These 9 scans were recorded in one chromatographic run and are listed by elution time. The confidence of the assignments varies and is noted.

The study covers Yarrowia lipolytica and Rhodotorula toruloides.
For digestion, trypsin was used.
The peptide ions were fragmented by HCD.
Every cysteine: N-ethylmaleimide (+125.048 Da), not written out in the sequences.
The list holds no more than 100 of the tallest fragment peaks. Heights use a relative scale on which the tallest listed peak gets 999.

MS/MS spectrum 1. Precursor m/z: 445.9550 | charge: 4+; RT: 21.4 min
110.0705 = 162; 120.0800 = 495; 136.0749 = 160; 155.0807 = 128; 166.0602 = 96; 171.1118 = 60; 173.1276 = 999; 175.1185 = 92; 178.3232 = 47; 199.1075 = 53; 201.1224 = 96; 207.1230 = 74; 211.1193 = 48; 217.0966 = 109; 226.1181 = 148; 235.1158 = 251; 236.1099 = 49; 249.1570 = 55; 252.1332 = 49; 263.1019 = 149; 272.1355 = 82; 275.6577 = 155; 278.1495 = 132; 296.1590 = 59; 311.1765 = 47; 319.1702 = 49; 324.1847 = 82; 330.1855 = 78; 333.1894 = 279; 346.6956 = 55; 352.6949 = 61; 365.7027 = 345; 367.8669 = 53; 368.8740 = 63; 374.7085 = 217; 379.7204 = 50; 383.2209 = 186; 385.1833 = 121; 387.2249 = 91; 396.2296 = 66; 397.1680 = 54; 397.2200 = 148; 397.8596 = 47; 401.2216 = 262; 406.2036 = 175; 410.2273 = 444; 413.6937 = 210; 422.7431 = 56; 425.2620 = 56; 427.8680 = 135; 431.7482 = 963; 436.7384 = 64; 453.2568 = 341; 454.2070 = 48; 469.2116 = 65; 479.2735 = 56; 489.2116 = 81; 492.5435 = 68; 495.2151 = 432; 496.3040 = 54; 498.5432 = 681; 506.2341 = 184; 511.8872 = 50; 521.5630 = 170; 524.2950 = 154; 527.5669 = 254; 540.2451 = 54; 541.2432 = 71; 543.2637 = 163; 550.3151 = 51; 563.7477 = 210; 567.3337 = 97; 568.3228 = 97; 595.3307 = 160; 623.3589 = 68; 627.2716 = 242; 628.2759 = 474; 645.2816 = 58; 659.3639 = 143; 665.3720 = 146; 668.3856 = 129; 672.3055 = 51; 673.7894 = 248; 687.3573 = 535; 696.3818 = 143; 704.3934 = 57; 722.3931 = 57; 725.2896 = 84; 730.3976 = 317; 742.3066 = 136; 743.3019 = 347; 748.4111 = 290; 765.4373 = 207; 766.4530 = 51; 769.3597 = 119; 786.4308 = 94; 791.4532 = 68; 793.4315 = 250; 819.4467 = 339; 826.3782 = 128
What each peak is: {"173.1276": "a2+", "495.2151": "y14+++", "527.5669": "y15+++", "673.7894": "y13++", "563.7477": "y11++", "413.6937": "y8++", "506.2341": "y10++", "406.2036": "y4+", "543.2637": "y5+", "110.0705": "imm(H)", "136.0749": "imm(Y)", "826.3782": "y8+", "385.1833": "y7++", "769.3597": "y7+", "201.1224": "b2+", "175.1185": "y1+", "272.1355": "y5++", "469.2116": "b9-H2O++", "645.2816": "y12++", "672.3055": "y6+", "319.1702": "y3+"}
Assignment: SLPHGYDGQGPEHSSGR 0.99
PTMs: none
Error: -0.9 ppm

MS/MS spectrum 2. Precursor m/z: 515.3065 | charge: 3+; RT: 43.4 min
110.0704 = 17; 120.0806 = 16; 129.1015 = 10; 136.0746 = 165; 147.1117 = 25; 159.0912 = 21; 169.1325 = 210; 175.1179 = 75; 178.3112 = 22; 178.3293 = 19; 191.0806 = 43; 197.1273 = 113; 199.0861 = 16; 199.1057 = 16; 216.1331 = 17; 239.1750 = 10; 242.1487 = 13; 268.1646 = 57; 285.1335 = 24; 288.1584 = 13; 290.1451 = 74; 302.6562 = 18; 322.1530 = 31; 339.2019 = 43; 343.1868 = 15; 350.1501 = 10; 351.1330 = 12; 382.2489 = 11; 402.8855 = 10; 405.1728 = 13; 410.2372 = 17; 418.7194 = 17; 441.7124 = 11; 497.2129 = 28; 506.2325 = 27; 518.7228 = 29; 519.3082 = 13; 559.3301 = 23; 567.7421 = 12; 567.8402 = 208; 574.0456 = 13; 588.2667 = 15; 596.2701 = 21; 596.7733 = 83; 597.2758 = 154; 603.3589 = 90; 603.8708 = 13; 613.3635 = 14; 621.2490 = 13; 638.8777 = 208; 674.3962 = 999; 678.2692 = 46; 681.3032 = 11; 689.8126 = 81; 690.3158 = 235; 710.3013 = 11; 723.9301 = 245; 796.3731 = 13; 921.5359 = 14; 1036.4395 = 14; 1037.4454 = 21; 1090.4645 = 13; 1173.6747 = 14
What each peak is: {"674.3962": "y14++", "723.9301": "y15++", "169.1325": "a2+", "567.8402": "y11++", "638.8777": "y13++", "197.1273": "b2+", "603.3589": "y12++", "175.1179": "y1+", "268.1646": "b3+", "339.2019": "b4+", "559.3301": "y11-NH3++", "410.2372": "b5+", "921.5359": "y9-NH3+", "519.3082": "y10++", "242.1487": "internal-VAA"}
Assignment: PVAAAPVAAARPSPIR 0.90
PTMs: none
Error: -1.1 ppm

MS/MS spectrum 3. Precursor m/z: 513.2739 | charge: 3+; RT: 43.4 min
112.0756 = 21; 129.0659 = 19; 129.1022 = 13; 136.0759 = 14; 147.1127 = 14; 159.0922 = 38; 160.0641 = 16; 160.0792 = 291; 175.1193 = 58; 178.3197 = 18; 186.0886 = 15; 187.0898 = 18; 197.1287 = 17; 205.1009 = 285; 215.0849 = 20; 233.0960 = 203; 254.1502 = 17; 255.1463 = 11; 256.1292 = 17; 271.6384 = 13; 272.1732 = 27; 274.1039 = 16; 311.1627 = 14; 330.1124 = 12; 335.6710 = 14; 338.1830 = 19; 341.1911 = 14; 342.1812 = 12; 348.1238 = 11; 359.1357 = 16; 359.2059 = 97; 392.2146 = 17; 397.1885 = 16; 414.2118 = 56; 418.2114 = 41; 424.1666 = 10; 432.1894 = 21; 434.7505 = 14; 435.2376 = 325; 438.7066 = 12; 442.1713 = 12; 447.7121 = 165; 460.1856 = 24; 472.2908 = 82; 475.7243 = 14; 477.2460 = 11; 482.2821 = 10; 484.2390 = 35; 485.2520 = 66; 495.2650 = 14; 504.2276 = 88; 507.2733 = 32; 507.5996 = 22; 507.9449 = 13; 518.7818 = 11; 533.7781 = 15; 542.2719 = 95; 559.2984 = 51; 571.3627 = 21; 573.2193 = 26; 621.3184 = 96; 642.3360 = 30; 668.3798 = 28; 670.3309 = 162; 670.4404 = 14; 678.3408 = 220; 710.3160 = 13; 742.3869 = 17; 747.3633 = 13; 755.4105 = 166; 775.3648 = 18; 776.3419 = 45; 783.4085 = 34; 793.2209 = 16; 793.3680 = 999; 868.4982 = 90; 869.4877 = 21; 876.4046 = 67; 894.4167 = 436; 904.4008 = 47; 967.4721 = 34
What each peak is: {"755.4105": "y7+", "670.3309": "b7+", "359.2059": "y3+", "542.2719": "b6+", "868.4982": "y8+", "472.2908": "y4+", "485.2520": "b5+", "175.1193": "y1+", "414.2118": "b4+", "484.2390": "b10++", "967.4721": "b10+", "783.4085": "b8+", "507.2733": "precursor-H2O+++", "642.3360": "a7+", "668.3798": "y6+", "272.1732": "y2+", "507.5996": "precursor-NH3+++", "571.3627": "y5+", "392.2146": "b8++", "397.1885": "b4-NH3+", "533.7781": "b11++", "335.6710": "b7++", "434.7505": "y8++", "475.7243": "b10-NH3++", "341.1911": "y3-H2O+", "271.6384": "b6++", "342.1812": "y3-NH3+", "255.1463": "y2-NH3+", "518.7818": "y10-NH3++"}
Assignment: RAGEAGQLSN[-17.0265]VLSPR 0.75

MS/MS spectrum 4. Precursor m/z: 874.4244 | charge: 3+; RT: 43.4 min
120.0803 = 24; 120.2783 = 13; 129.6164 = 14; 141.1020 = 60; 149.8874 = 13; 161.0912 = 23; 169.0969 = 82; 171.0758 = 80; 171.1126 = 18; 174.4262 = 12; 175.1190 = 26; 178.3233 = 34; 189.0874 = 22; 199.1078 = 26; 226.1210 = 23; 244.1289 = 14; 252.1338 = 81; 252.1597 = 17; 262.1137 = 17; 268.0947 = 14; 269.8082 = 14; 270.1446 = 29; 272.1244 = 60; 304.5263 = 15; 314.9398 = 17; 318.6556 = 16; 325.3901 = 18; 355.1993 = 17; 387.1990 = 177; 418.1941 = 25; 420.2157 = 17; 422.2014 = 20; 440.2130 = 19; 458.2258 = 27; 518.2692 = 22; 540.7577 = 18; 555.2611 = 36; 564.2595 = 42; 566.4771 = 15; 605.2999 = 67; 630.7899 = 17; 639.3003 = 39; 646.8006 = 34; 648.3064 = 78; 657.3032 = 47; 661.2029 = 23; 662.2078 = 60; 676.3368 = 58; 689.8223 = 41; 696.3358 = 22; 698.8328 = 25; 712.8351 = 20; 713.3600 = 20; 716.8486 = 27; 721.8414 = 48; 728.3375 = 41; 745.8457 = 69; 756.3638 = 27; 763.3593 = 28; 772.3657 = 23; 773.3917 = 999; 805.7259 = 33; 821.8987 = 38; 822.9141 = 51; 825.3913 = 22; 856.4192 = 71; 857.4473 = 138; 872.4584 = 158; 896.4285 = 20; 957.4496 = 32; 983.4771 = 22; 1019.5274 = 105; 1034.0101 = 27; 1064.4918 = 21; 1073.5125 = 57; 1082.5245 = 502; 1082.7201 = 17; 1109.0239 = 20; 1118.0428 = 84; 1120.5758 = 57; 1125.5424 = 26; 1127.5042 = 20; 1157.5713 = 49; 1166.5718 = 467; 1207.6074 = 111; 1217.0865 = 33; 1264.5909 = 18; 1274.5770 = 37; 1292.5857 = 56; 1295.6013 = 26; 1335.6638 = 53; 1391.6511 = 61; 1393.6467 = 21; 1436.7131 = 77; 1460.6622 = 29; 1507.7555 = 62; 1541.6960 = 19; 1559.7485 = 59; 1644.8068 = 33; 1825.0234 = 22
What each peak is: {"773.3917": "y8+", "1082.5245": "y21++", "1166.5718": "y23++", "387.1990": "y8++", "872.4584": "y9+", "1207.6074": "y12+", "1019.5274": "y10+", "1118.0428": "y22++", "169.0969": "internal-PA", "252.1338": "internal-TPA-H2O", "171.0758": "b2-H2O+", "1436.7131": "y14+", "605.2999": "y6+", "1507.7555": "y15+", "272.1244": "b3-H2O+", "141.1020": "internal-PA-CO", "676.3368": "y7+", "1073.5125": "y21-H2O++", "1120.5758": "y11+", "1335.6638": "y13+", "822.9141": "y16++", "1157.5713": "y23-H2O++", "657.3032": "internal-PTASYH", "1217.0865": "y24++", "1644.8068": "y16+", "270.1446": "internal-TPA", "756.3638": "y8-NH3+", "458.2258": "b5+", "199.1078": "internal-TP", "175.1190": "y1+", "418.1941": "internal-TQST", "698.8328": "b14-H2O++", "120.0803": "imm(F)", "161.0912": "a2+", "518.2692": "y5+", "189.0874": "b2+", "983.4771": "y19++", "440.2130": "b5-H2O+", "171.1126": "internal-TP-CO", "355.1993": "internal-VPAS"}
Assignment: TSTPAPTASYHATQSTFVPASAQSGR 0.99
PTMs: none
Error: -0.1 ppm

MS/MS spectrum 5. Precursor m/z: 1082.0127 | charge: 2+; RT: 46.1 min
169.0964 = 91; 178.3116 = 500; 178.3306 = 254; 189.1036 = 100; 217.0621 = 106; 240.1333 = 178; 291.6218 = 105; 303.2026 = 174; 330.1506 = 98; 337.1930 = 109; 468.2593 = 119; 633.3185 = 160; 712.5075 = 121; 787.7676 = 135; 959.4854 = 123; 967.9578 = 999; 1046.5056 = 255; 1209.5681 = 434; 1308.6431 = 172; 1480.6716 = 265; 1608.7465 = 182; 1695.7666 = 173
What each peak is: {"967.9578": "y21++", "1209.5681": "y12+", "1480.6716": "y15+", "1046.5056": "y11+", "1608.7465": "y17+", "240.1333": "internal-PAA", "303.2026": "y3+", "1695.7666": "y18+", "1308.6431": "y13+", "633.3185": "y6+", "169.0964": "internal-PA"}
Assignment: VEPAASGAGDVYGADAVSQN[+0.9840]GVK 0.85
PTMs: deamidation on N20
Error: -0.9 ppm

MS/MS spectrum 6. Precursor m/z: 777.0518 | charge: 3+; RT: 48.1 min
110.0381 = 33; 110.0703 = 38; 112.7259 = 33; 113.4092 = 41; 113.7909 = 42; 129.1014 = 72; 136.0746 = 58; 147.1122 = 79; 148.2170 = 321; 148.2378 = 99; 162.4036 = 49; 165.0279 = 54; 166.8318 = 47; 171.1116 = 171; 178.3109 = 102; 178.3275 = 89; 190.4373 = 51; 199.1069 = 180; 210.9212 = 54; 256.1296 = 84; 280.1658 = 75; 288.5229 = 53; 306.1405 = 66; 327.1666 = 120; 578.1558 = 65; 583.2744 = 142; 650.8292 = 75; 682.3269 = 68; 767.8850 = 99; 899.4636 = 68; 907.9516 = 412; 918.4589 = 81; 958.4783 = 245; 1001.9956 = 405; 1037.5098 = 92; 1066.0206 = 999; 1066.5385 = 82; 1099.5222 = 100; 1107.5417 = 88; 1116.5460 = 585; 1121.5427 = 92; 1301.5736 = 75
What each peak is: {"1066.0206": "y20++", "1116.5460": "y21++", "907.9516": "y16++", "1001.9956": "y18++", "958.4783": "y17++", "199.1069": "b2+", "171.1116": "a2+", "583.2744": "y5+", "327.1666": "b4+", "1037.5098": "y19++", "1107.5417": "y21-H2O++", "256.1296": "b3+", "147.1122": "y1+", "129.1014": "y1-H2O+"}
Assignment: PTGASTPSRPQPQDNIVSFSDK 0.90
PTMs: none
Error: -0.4 ppm

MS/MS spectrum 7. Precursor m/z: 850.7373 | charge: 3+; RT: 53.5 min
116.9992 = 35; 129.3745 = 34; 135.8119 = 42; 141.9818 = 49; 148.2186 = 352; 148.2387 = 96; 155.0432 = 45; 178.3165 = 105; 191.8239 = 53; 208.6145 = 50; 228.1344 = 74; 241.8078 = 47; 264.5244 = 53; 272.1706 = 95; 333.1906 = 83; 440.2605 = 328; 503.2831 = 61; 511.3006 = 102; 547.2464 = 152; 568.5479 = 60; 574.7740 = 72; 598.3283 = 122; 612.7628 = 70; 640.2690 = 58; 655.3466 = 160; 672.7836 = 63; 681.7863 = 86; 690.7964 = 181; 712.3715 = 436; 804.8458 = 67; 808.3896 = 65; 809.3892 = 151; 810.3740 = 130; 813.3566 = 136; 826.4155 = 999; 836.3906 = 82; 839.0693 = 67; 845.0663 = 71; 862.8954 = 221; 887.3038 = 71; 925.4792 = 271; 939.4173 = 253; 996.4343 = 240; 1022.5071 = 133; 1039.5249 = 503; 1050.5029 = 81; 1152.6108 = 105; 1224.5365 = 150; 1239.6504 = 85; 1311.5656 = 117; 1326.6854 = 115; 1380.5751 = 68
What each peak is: {"826.4155": "y9+", "1039.5249": "y11+", "712.3715": "y8+", "440.2605": "y4+", "925.4792": "y10+", "939.4173": "b9+", "996.4343": "b10+", "862.8954": "b17++", "690.7964": "b14-H2O++", "655.3466": "y7+", "547.2464": "b11++", "809.3892": "y9-NH3+", "1224.5365": "b12+", "813.3566": "b16++", "1022.5071": "y11-NH3+", "810.3740": "b8+", "598.3283": "y6+", "1311.5656": "b13+", "1326.6854": "y14+", "1152.6108": "y12+", "511.3006": "y5+", "272.1706": "y2+", "1239.6504": "y13+", "228.1344": "internal-LN", "845.0663": "precursor-NH3+++", "612.7628": "b12++", "1380.5751": "b14-H2O+", "804.8458": "b16-NH3++", "640.2690": "b6+"}
Assignment: TQN[+0.9840]GHTGLEGPMSSLNVNGGSAPAPR 0.85 / TQ[+0.9840]NGHTGLEGPMSSLNVNGGSAPAPR 0.10
Localization is not certain.
PTMs: deamidation on N3
Error: -1.1 ppm

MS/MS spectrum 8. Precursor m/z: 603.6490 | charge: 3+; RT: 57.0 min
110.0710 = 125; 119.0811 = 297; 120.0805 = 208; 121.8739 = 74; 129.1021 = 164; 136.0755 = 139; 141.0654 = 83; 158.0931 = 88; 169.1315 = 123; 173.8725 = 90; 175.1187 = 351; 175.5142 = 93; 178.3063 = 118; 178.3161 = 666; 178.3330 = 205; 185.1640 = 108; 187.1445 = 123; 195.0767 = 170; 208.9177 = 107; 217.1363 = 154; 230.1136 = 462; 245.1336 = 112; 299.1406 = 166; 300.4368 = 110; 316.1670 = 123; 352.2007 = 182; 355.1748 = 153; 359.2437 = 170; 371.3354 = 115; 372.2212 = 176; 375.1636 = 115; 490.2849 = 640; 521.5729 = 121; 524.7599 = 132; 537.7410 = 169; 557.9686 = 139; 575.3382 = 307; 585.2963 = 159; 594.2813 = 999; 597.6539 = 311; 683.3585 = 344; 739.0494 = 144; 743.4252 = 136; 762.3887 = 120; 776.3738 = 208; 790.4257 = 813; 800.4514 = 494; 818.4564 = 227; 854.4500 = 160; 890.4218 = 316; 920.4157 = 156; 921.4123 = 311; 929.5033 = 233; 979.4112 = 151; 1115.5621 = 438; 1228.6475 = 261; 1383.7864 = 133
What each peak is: {"790.4257": "y15++", "490.2849": "y4+", "800.4514": "y8+", "230.1136": "b2+", "1115.5621": "y11+", "175.1187": "y1+", "683.3585": "y13++", "597.6539": "precursor-H2O+++", "1228.6475": "y12+", "929.5033": "y9+", "352.2007": "internal-TLH", "372.2212": "y7++", "359.2437": "y3+", "854.4500": "y16++", "743.4252": "y7+", "524.7599": "b10-H2O++", "110.0710": "imm(H)", "245.1336": "internal-IM", "158.0931": "y1-NH3+", "141.0654": "internal-GT[-18.0106]"}
Assignment: TQTLHLGEEGGT[-18.0106]IMIAR 0.85
PTMs: dehydration on T12
Error: +0.1 ppm

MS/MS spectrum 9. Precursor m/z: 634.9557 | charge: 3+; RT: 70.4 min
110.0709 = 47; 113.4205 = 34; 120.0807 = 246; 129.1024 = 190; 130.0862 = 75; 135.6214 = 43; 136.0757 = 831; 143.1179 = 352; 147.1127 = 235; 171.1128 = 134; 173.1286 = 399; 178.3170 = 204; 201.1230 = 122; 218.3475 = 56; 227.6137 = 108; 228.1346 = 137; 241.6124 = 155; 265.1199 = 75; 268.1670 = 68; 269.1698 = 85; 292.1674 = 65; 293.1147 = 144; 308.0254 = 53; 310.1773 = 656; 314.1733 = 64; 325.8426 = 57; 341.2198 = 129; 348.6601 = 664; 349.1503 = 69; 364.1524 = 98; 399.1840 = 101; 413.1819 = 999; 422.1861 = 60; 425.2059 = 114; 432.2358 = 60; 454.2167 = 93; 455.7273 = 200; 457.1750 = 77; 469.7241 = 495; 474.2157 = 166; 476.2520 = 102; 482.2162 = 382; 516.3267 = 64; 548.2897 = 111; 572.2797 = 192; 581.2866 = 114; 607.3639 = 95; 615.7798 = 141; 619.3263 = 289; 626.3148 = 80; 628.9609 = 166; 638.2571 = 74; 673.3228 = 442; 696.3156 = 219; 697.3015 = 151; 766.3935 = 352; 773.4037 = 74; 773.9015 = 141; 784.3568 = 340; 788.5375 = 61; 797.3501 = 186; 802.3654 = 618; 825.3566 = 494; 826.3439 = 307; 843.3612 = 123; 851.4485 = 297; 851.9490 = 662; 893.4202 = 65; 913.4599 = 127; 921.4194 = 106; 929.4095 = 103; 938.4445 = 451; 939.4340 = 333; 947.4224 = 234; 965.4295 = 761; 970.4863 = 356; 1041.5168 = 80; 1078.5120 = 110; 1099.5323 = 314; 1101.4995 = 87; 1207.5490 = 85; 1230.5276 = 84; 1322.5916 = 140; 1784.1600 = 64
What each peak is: {"413.1819": "b7++", "136.0757": "imm(Y)", "965.4295": "y7+", "348.6601": "b6++", "310.1773": "y2+", "802.3654": "y6+", "469.7241": "b8++", "825.3566": "b7+", "938.4445": "b8+", "673.3228": "y5+", "482.2162": "b4+", "784.3568": "y6-H2O+", "120.0807": "imm(F)", "147.1127": "y1+", "947.4224": "y7-H2O+", "696.3156": "b6+", "572.2797": "y4+", "129.1024": "y1-H2O+", "797.3501": "b13++", "474.2157": "y7-H2O++", "628.9609": "precursor-H2O+++", "241.6124": "b4++", "293.1147": "internal-YE", "615.7798": "b10++", "1322.5916": "y10+", "425.2059": "y3+", "581.2866": "b5+", "1078.5120": "y8+", "921.4194": "b8-NH3+", "364.1524": "internal-TFD", "1101.4995": "b9+", "1207.5490": "y9+", "130.0862": "y1-NH3+", "265.1199": "internal-YE-CO", "292.1674": "y2-H2O+", "110.0709": "imm(H)"}
Assignment: QS[-18.0106]FHVDELYETFDYK 0.80